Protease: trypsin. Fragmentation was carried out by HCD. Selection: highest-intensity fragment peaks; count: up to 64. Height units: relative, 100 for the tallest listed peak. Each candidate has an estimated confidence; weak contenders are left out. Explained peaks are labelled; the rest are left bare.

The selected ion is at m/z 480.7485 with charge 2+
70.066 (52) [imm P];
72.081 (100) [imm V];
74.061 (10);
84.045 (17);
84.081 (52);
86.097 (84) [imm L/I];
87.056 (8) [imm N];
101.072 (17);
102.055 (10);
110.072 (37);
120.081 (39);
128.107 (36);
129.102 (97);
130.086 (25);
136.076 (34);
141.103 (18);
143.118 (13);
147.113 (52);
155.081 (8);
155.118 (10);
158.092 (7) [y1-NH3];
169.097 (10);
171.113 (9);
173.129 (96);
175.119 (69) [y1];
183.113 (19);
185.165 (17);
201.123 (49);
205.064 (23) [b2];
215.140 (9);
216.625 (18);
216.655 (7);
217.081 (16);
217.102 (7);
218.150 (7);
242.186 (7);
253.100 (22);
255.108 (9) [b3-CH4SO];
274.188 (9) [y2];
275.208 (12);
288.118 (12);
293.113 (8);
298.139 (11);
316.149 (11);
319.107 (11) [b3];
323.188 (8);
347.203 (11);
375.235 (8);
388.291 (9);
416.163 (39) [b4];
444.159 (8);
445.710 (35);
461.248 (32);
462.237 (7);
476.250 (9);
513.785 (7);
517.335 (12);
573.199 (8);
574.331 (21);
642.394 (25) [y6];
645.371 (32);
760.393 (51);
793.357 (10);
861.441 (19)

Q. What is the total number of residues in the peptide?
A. Peptide length = 9 residues.

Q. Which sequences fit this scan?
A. M(+15.99)GNPALSVR (confidence 0.95)
Looks chimeric with: VTDALNATR, charge 2, m/z 480.76; its peaks: 201.123 b2 | 316.149 b3 | 347.203 y3 | 461.248 y4 | 574.331 y5 | 645.371 y6 | 760.393 y7 | 861.441 y8